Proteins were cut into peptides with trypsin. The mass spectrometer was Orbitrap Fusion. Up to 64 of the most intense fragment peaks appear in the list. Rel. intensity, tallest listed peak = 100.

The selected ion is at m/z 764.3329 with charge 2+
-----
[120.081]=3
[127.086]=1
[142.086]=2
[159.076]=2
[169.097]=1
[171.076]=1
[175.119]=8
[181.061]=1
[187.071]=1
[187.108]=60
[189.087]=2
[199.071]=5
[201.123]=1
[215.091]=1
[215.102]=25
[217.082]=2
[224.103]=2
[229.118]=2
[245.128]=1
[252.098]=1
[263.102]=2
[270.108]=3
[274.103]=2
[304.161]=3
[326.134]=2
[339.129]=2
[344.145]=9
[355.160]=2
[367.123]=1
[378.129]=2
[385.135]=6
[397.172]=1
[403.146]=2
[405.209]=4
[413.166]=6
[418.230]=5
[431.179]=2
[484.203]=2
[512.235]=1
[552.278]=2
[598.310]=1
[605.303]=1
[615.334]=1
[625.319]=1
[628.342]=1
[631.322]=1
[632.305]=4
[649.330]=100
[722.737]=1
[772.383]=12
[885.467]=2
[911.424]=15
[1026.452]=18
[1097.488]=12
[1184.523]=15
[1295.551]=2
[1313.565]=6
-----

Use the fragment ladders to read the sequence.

Precursor m/z 764.3329 at 2+ works out to 1526.651 Da neutral mass.

y ladder, starting at 19.018 for water plus a proton, read from the C-terminus:
y1 175.119: +156.101 = R
y2 304.161: +129.042 = E
y3 405.209: +101.048 = T
y4 552.278: +147.069 = F
y5 649.330: +97.052 = P
y7 911.424: +262.094 = a gap that could be D + F, or M + M
y8 1026.452: +115.028 = D
y9 1097.488: +71.036 = A
y10 1184.523: +87.035 = S
y11 1313.565: +129.042 = E
The gap from the last y ion to the whole peptide (MH+) is 214.09, which corresponds to a gap that could be D + V

b fragments, read from the N-terminus, starting with one proton (1.007):
b2 215.102: +214.095 = a gap that could be D + V
b3 344.145: +129.043 = E
b4 431.179: +87.034 = S

That gives <214.095>ESAD<262.094>PFTER; these steps do not settle the rest.

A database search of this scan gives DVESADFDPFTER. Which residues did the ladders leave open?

Gap 214.095 -> DV (214.095)
Gap 262.094 -> FD (262.095)
Its calculated mass is 1526.653 Da, and the precursor gives 1526.651.

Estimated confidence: firm
Marked peaks: y1 (175.119), y2 (304.161), y3 (405.209), y4 (552.278), y5 (649.330), y7 (911.424), y8 (1026.452), y9 (1097.488), y10 (1184.523), y11 (1313.565), b2 (215.102), b3 (344.145), b4 (431.179), y5-H2O (631.322), y5-NH3 (632.305), y11-H2O (1295.551), b3-H2O (326.134), b4-H2O (413.166), b5-H2O (484.203), a2 (187.108), SA internal (159.076), AD internal (187.071), ES-CO internal (189.087), ES-H2O internal (199.071), VE-CO internal (201.123), ES internal (217.082), VE internal (229.118), PF internal (245.128), DF internal (263.102), SAD internal (274.103), DFD internal (378.129), ESAD internal (403.146), imm. F (120.081)